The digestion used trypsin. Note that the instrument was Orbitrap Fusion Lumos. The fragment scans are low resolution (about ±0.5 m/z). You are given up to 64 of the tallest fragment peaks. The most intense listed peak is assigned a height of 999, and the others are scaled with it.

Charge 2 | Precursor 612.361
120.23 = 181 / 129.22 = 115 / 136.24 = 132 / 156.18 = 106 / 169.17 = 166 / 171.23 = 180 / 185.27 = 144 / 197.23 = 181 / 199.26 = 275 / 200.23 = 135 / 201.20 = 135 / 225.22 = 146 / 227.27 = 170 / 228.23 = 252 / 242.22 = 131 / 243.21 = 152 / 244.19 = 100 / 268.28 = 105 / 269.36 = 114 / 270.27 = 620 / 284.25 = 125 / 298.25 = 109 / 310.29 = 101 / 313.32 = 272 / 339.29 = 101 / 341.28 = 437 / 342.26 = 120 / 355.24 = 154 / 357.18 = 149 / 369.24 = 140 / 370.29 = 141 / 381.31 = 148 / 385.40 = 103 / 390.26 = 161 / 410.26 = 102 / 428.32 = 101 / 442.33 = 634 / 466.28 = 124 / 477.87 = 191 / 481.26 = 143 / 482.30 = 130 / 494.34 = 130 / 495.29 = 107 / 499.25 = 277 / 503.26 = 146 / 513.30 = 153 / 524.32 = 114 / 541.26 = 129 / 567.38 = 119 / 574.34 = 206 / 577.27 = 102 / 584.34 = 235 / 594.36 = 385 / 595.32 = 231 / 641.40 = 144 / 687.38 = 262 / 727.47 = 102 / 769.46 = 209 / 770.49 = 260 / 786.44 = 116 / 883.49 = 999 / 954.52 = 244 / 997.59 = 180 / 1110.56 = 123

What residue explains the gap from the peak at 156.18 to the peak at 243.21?
Observed 87.03, residue mass 87.03, matched to serine (S).

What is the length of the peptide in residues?
It contains 12 residues.

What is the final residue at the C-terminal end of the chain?
The residue is histidine (H).

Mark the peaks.
156.18 y1+ +H, 243.21 y2+ +S, 390.26 y3+ +F, 503.26 y4+ +L, 574.34 y5+ +A, 687.38 y6+ +L, 786.44 y7+ +V, 883.49 y8+ +P, 442.33 y8++, 954.52 y9+ +A, 477.87 y9++, 1110.56 y11+ +GV, 171.23 b2+ +LG, 270.27 b3+ +V, 341.28 b4+ +A, 242.22 a3+, 313.32 a4+, 410.26 a5+, 120.23 Imm-F

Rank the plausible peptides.
- LGVAPVLALFSH (99%)

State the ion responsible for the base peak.
What appears at m/z 883.49 is y8+, namely the last 8 residues (PVLALFSH), charge 1+.

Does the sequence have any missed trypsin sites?
None present.